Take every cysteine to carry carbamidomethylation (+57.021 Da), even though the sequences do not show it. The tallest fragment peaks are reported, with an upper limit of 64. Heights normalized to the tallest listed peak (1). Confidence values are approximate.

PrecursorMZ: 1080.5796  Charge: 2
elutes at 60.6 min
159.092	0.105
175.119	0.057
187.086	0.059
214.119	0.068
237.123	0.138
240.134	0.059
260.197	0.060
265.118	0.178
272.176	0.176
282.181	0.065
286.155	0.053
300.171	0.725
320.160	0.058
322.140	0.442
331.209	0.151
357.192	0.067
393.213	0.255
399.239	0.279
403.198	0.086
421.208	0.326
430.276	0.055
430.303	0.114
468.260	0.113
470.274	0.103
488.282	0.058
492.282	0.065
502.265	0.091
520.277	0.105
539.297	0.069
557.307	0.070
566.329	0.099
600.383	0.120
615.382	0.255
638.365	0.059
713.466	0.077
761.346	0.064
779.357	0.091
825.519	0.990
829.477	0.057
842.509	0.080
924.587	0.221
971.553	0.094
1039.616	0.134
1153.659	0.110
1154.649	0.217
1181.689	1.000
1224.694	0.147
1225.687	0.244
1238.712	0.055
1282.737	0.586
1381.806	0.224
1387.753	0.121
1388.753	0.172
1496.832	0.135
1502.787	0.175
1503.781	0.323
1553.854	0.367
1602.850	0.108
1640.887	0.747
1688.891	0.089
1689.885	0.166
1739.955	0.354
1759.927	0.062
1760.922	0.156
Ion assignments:
mz,ion
175.119,y1
237.123,a2
265.118,b2
320.160,internal YGV
322.140,b3
331.209,y3
393.213,a4
403.198,b4-H2O
421.208,b4
430.276,y4
492.282,a5
502.265,b5-H2O
520.277,b5
600.383,y6
713.466,y7
761.346,b8-H2O
779.357,b8
842.509,y8
971.553,y9
1181.689,y11
1282.737,y12
1381.806,y13
1496.832,y14
1553.854,y15
1640.887,y16
1739.955,y17
Interpretation: TYGVVSGDVTPIEEIGLVGVR
P(correct): 0.99
Calculated mass: 2159.1474 Da
Share of listed intensity explained: 49%
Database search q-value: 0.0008
Protein's organism: Synechocystis sp.
Measured neutral mass: 2159.145 Da
Residues the ladder does not order: T1-Y2, P11-I12, G16-L17, G19-V20

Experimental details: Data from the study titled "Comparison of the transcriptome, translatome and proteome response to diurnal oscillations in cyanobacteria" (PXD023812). The sample comes from Synechocystis sp. PCC 6803 substr. GT-I. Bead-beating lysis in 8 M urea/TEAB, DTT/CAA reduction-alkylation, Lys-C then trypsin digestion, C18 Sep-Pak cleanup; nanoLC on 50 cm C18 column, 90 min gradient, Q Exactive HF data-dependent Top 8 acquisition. Conditions of this sample: strain: PCC 6803 substrain GT-I; material: cells; medium: BG-11; setting: turbidostat photobioreactor, artificial day-night light regime, 7% CO2. Protease for the digest: trypsin. Fragmentation was carried out by HCD, with Q Exactive HF as the instrument.